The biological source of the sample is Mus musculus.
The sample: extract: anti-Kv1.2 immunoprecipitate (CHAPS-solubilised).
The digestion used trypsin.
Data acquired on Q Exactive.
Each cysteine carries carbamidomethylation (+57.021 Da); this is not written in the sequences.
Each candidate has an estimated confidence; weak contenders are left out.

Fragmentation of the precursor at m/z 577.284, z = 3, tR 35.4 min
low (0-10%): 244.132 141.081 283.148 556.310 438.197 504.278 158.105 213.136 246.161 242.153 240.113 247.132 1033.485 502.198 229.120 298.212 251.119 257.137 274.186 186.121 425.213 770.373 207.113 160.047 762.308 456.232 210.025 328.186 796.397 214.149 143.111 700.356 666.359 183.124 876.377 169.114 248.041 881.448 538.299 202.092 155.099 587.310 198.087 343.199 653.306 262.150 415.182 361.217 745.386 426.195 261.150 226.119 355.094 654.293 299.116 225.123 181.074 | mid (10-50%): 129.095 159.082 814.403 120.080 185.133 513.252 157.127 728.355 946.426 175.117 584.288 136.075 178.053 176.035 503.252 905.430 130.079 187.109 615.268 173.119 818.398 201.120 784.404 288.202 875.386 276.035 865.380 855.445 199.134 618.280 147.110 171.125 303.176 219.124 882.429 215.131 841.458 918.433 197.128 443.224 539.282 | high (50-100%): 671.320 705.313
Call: DDRDLIM[Oxidation]ALSAGGHSR, 0.99
Matched intensity: 27%
Organism: Mus musculus
Precursor neutral mass: 1728.830 Da
Fragment matches: 175.117: y1, 262.150: y2, 343.199: int. ALSA, 438.197: b7++, 456.232: y4, 513.252: y5, 584.288: y6, 615.268: b5, 653.306: y7-H2O, 654.293: y7-NH3, 671.320: y7, 700.356: a6, 728.355: b6, 784.404: y8, 855.445: y9, 875.386: b7, 882.429: b8-CH4SO, 918.433: a8, 946.426: b8